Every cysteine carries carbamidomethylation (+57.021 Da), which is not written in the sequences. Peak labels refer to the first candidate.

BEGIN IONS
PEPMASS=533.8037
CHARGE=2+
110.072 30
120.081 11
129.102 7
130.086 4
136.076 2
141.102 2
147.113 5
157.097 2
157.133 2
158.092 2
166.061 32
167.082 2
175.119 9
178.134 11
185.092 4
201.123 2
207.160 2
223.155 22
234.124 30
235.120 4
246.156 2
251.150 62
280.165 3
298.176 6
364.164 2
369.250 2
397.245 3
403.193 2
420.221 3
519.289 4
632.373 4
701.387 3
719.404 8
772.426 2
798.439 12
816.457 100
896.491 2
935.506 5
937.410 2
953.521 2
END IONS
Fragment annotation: y1 +R = 175.12, y4 +TGS = 420.22, y5 +V = 519.29, y6 +L = 632.37, y7 +S = 719.40, y8 +P = 816.46, y9 +H = 953.52, b2 +LH = 251.15, y1-NH3 = 158.09, y4-NH3 = 403.19, y8-H2O = 798.44, y9-H2O = 935.51, a2 = 223.16, internal PS-CO = 157.10, internal PS-H2O = 167.08, internal PS = 185.09, internal SL = 201.12, internal HP = 235.12, internal PSL-H2O = 280.17, internal PSL = 298.18, internal PSLV = 397.25, immonium H = 110.07
Peptide: LHPSLVTGSR 0.99
PTMs: none
Theoretical neutral mass: 1065.5931 Da
Mass error: -0.2 ppm
Share of listed intensity explained: 70%
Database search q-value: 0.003

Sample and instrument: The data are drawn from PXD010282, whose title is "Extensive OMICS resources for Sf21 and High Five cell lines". Organisms in this study: Spodoptera frugiperda and Trichoplusia ni. Recorded for this sample: strain: Sf21; material: cells; extract: tryptic peptides, high pH reversed-phase prefractionated; method: MaxQuant Andromeda peak list, HCD FTMS. Cleavage enzyme: trypsin. Note that fragments of known charge are reported as if singly charged.